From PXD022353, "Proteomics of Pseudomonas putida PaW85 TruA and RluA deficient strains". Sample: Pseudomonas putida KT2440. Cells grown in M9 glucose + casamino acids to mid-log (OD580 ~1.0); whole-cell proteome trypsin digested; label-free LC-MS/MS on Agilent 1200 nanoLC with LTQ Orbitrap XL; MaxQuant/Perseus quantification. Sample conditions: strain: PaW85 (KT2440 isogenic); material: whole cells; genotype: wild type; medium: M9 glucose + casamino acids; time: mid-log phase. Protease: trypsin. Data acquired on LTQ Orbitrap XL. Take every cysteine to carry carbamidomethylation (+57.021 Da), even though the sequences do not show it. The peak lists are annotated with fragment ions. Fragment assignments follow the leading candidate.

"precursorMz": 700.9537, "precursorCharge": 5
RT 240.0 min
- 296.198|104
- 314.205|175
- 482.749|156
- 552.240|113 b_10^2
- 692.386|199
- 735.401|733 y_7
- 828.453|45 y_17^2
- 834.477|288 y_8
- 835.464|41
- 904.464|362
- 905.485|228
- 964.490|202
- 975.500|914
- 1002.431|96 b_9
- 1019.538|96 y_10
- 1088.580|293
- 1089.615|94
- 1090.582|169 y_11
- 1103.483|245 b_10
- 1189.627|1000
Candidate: TPGHPEYGYTPGVETTTGPLGQGIANAVGFALAEK [tentative]
Neutral mass: 3499.732 Da